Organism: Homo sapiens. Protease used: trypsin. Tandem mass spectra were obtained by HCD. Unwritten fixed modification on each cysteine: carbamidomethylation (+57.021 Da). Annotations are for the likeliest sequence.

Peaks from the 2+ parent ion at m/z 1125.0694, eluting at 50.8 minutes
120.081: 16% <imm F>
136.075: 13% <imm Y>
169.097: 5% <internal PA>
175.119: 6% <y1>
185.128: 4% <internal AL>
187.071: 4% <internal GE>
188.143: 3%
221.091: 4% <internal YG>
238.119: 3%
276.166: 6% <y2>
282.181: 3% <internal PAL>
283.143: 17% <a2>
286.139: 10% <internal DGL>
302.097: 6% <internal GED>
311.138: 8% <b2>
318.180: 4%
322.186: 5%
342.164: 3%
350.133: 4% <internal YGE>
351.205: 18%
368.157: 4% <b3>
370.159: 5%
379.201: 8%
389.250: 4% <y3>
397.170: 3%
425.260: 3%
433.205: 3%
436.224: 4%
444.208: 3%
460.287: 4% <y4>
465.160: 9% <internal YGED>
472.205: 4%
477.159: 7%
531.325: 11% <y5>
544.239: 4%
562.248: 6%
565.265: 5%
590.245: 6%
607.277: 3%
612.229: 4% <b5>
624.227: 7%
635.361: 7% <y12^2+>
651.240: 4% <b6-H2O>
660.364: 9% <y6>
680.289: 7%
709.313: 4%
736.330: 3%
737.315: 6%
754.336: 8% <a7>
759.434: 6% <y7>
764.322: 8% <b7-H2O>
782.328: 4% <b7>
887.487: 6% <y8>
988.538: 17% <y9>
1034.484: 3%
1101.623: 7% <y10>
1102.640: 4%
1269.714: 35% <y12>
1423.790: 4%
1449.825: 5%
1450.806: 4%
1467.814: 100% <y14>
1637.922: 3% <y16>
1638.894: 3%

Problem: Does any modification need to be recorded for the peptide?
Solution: No, none to report.

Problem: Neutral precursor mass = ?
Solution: Mass (neutral) 2248.124 Da, computed as (m/z − 1.00728) × 2.

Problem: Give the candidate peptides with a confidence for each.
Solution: FYGEDGLPTPALTQVEAAITR, high

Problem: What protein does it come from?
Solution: Neuferricin (CYB5D2, Q8WUJ1), residues 137 to 157.

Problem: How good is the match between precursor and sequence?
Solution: By calculation the m/z is 1125.0761, which means an error of -5.9 ppm.